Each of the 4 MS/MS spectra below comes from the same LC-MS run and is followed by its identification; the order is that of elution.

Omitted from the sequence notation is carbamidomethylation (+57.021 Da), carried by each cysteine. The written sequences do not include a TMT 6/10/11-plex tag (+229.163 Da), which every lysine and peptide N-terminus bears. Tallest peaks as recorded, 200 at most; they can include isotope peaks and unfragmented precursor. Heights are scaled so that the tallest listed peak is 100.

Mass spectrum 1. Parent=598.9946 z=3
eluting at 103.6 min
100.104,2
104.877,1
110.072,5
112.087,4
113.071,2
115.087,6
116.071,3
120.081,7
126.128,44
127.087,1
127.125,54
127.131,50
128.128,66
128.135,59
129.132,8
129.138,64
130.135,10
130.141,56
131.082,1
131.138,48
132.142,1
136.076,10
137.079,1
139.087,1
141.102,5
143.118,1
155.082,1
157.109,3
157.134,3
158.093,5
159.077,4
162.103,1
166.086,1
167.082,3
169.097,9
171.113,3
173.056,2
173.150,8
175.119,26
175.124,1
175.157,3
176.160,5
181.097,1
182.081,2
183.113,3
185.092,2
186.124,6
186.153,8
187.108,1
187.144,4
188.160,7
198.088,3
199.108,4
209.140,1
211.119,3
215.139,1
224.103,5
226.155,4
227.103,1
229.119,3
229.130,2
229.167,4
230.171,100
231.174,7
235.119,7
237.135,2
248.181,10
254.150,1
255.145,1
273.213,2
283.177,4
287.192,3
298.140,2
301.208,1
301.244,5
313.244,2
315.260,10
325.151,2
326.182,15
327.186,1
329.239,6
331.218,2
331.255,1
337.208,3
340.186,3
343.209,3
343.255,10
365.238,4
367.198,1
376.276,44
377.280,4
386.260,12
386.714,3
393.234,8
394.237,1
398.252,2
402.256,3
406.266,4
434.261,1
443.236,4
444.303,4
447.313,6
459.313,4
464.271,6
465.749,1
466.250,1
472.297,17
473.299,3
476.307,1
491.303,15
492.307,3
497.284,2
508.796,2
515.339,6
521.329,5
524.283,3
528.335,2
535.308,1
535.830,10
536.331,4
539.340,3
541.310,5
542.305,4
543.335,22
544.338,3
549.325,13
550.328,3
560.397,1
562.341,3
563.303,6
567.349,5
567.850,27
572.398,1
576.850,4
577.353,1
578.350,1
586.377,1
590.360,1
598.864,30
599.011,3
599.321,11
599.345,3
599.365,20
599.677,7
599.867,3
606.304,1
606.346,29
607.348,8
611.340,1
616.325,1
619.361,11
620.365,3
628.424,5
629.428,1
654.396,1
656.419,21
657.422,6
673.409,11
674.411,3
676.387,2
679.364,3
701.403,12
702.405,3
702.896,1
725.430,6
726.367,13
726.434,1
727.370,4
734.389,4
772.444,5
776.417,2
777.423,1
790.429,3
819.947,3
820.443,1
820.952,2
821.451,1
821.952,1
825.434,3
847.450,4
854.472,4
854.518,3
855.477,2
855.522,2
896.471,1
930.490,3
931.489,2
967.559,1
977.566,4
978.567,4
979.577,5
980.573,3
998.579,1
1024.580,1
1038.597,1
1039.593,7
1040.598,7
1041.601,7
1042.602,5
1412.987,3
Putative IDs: {"VGYGPSGTLDGADK": "very high"}
Chemical formula: C73[13C]8H129N17[15N]2O26 | Monoisotopic mass: 1793.9565 Da | Protein: Peptidyl-prolyl cis-trans isomerase (EMIHUDRAFT_363813, R1FDT9) | Species: Emiliania huxleyi | Order not shown by the fragments: P5-S6, T8-L9
Fragment assignments:
126.128 → tag reporter
127.125 → tag reporter
127.131 → tag reporter
128.128 → tag reporter
128.135 → tag reporter
129.132 → tag reporter
129.138 → tag reporter
130.135 → tag reporter
130.141 → tag reporter
131.138 → tag reporter
132.142 → tag reporter M+1
136.076 → imm(Y)
137.079 → imm(Y) M+1
230.171 → intact tag
231.174 → intact tag M+1
301.244 → a1
329.239 → b1
376.276 → y1
377.280 → y1 M+1
386.260 → b2
466.250 → y7-17(2+)
491.303 → y2
492.307 → y2 M+1
521.329 → a3
549.325 → b3
550.328 → b3 M+1
562.341 → y3
578.350 → a4
606.346 → b4
607.348 → b4 M+1
619.361 → y4
620.365 → y4 M+1
734.389 → y5
790.429 → b6
847.450 → b7
930.490 → b8-18
931.489 → b8-18 M+1

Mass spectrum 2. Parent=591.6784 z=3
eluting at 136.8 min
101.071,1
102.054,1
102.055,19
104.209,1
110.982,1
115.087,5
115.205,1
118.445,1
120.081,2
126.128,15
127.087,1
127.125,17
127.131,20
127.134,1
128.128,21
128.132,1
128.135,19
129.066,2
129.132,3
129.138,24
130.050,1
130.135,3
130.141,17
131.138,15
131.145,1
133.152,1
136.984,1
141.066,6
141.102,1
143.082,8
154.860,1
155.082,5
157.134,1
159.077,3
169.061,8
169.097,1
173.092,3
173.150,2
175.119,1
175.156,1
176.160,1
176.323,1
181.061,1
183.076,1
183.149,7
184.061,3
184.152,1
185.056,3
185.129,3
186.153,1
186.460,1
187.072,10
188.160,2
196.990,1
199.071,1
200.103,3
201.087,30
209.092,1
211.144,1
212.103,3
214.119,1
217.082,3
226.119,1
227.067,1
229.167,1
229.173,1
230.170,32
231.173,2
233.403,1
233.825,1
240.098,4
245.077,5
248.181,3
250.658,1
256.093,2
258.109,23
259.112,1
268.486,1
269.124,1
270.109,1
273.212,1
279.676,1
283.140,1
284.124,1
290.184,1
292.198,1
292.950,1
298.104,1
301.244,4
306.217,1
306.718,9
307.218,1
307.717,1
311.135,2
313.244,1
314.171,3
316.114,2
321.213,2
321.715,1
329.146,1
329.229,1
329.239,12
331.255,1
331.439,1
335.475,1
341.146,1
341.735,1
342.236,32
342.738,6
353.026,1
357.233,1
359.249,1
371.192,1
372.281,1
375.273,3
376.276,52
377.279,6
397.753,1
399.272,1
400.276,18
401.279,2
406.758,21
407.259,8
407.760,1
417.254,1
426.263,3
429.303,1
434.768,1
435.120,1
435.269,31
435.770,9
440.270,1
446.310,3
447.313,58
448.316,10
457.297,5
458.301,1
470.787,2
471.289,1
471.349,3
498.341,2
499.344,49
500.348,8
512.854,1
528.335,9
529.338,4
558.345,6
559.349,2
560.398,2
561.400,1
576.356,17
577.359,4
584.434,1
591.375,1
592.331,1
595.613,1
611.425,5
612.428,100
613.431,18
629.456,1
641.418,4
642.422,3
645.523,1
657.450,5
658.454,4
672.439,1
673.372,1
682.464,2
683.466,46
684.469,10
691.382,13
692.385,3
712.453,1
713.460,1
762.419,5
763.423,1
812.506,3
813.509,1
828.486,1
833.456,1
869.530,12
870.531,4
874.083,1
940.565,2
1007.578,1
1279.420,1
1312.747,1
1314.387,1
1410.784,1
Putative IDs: {"VAVLAEGAAADEAK": "very high"}
Chemical formula: C72[13C]8H135N17[15N]2O25 | Monoisotopic mass: 1772.0086 Da | Protein: Ribosomal protein (EMIHUDRAFT_468608, R1F730) | Species: Emiliania huxleyi | Order not shown by the fragments: none
Fragment assignments:
101.071 → int GA-28
102.055 → imm(E)
115.087 → int AA-28
126.128 → tag reporter
127.125 → tag reporter
127.131 → tag reporter
127.134 → tag reporter
128.128 → tag reporter
128.132 → tag reporter
128.135 → tag reporter
129.066 → int GA
129.132 → tag reporter
129.138 → tag reporter
130.135 → tag reporter
130.141 → tag reporter
131.138 → tag reporter
131.145 → tag reporter
143.082 → int AA
157.134 → int LA-28
159.077 → int EG-28
169.061 → int EG-18
173.092 → int AE-28
183.076 → int AE-18
185.129 → int LA
187.072 → int EG
200.103 → int GAA
201.087 → int AE
214.119 → int AAA
217.082 → int DE-28
227.067 → int DE-18
230.170 → intact tag
231.173 → intact tag M+1
240.098 → int AEG-18
245.077 → int DE
258.109 → int AEG
259.112 → int AEG M+1
279.676 → y3-18(2+)
298.104 → int ADE-18
301.244 → a1
314.171 → int LAE
316.114 → int ADE
329.146 → int AEGA
329.239 → b1
359.249 → y1-17
371.192 → int LAEG
372.281 → a2
376.276 → y1
377.279 → y1 M+1
400.276 → b2
401.279 → b2 M+1
429.303 → y2-18
447.313 → y2
448.316 → y2 M+1
471.349 → a3
499.344 → b3
500.348 → b3 M+1
558.345 → y3-18
559.349 → y3-18 M+1
576.356 → y3
577.359 → y3 M+1
584.434 → a4
612.428 → b4
613.431 → b4 M+1
673.372 → y4-18
683.466 → b5
684.469 → b5 M+1
691.382 → y4
692.385 → y4 M+1
762.419 → y5
763.423 → y5 M+1
812.506 → b6
813.509 → b6 M+1
833.456 → y6
869.530 → b7
870.531 → b7 M+1
940.565 → b8
Probably co-isolated: VQAIADSGAAPLAK/3 at m/z 590.69, with b2 457.297, b3 528.335, y3 560.398, b4 641.418, y4 657.450, b5 712.453

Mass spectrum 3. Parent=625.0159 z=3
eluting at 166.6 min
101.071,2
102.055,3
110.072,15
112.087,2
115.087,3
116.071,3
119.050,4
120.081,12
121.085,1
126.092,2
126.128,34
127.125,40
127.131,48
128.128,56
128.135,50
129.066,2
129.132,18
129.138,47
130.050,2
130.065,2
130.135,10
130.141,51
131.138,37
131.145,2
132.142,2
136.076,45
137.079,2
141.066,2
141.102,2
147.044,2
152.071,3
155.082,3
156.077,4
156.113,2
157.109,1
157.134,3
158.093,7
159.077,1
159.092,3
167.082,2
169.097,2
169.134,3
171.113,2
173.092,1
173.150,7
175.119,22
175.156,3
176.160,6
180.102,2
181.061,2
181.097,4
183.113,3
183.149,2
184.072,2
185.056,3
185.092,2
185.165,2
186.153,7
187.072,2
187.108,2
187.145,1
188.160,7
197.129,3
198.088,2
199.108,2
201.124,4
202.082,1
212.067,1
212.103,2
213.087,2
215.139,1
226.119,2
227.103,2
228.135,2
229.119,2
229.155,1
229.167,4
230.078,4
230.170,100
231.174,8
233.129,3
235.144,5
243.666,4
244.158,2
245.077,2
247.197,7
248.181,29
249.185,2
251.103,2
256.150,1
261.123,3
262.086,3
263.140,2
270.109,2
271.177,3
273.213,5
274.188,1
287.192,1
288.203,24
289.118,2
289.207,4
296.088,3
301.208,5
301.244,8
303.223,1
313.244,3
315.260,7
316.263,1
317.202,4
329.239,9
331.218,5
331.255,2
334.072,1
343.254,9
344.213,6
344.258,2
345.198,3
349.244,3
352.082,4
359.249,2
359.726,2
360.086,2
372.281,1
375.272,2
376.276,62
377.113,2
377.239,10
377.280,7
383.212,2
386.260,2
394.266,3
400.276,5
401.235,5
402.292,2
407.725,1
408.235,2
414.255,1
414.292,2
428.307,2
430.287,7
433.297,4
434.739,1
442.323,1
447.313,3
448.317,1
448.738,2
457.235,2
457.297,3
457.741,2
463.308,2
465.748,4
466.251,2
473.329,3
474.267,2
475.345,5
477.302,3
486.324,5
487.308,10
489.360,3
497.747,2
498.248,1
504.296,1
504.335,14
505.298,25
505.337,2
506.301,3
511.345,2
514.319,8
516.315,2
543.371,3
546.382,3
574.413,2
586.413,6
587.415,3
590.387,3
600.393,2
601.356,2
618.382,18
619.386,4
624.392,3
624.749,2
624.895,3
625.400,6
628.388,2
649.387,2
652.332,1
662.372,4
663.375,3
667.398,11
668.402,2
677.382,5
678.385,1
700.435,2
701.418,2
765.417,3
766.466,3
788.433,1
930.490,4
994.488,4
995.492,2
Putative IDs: {"FQLM(+15.99)NDIVYQK": "very high"}
Chemical formula: C80[13C]8H139N17[15N]2O23S | Monoisotopic mass: 1872.0221 Da | Order not shown by the fragments: N5-D6
Fragment assignments:
101.071 → imm(Q)
120.081 → imm(F)
121.085 → imm(F) M+1
126.128 → tag reporter
127.125 → tag reporter
127.131 → tag reporter
128.128 → tag reporter
128.135 → tag reporter
129.132 → tag reporter
129.138 → tag reporter
130.135 → tag reporter
130.141 → tag reporter
131.138 → tag reporter
131.145 → tag reporter
132.142 → tag reporter M+1
136.076 → imm(Y)
137.079 → imm(Y) M+1
230.170 → intact tag
231.174 → intact tag M+1
244.158 → y2-17(2+)
349.244 → a1
359.249 → y1-17
376.276 → y1
377.113 → int M(+15.99)ND
377.239 → b1
377.280 → y1 M+1
477.302 → a2
486.324 → y2-18
487.308 → y2-17
504.335 → y2
505.298 → b2
505.337 → y2 M+1
506.301 → b2 M+1
590.387 → a3
601.356 → b3-17
618.382 → b3
619.386 → b3 M+1
649.387 → y3-18
667.398 → y3
668.402 → y3 M+1
701.418 → b4-64
765.417 → b4
766.466 → y4
930.490 → b6-64
994.488 → b6
995.492 → b6 M+1

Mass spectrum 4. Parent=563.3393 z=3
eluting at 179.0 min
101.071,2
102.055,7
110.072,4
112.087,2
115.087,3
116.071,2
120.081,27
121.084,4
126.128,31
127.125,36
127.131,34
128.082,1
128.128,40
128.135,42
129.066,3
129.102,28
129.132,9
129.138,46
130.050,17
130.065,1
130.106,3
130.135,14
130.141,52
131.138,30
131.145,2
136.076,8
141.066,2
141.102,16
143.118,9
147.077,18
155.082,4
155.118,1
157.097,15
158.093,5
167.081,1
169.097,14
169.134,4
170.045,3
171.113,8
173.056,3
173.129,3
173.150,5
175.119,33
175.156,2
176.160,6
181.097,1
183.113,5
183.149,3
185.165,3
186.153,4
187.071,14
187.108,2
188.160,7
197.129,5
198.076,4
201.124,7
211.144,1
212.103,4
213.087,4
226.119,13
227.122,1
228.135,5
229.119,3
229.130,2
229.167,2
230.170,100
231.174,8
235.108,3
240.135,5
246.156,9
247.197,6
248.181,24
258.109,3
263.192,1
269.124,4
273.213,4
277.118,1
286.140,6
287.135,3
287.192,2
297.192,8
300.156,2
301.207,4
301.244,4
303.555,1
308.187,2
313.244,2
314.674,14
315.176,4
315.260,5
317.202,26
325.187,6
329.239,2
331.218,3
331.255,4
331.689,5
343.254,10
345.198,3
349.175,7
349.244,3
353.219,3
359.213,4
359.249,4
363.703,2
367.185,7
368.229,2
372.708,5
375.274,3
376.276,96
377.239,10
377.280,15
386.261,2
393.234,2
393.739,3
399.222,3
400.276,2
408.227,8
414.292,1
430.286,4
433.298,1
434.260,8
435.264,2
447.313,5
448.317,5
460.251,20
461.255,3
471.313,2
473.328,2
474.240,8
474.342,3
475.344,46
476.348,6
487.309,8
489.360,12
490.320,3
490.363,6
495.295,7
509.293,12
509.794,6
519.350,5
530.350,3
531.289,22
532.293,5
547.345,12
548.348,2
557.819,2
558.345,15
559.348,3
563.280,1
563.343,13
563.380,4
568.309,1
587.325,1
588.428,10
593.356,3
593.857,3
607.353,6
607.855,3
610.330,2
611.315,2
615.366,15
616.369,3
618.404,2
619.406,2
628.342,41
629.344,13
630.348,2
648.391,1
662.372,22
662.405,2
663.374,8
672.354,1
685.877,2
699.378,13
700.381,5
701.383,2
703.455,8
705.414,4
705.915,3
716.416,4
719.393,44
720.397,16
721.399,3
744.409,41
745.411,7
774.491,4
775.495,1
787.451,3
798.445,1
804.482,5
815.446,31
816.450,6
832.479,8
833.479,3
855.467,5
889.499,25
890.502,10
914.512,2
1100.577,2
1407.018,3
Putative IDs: {"LSGAGEAVADLVK": "very high"}
Chemical formula: C69[13C]8H132N16[15N]2O23 | Monoisotopic mass: 1686.9922 Da | Order not shown by the fragments: none
Fragment assignments:
102.055 → imm(E)
126.128 → tag reporter
127.125 → tag reporter
127.131 → tag reporter
128.128 → tag reporter
128.135 → tag reporter
129.132 → tag reporter
129.138 → tag reporter
130.135 → tag reporter
130.141 → tag reporter
131.138 → tag reporter
131.145 → tag reporter
230.170 → intact tag
231.174 → intact tag M+1
258.109 → int AGE
286.140 → int VAD
300.156 → int EAV
315.260 → a1
343.254 → b1
359.249 → y1-17
376.276 → y1
377.280 → y1 M+1
399.222 → int VADL
430.286 → b2
475.344 → y2
476.348 → y2 M+1
487.309 → b3
530.350 → a4
558.345 → b4
559.348 → b4 M+1
588.428 → y3
615.366 → b5
616.369 → b5 M+1
703.455 → y4
716.416 → a6
744.409 → b6
745.411 → b6 M+1
774.491 → y5
775.495 → y5 M+1
787.451 → a7
815.446 → b7
816.450 → b7 M+1
914.512 → b8
1100.577 → b10

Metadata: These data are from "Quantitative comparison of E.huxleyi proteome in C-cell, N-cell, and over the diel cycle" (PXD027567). Sample origin: Emiliania huxleyi. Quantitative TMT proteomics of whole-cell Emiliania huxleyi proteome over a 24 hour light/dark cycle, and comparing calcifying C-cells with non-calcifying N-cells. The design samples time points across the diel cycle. Enzyme used for proteolysis: trypsin. Run on Q Exactive HF, fragmented with HCD.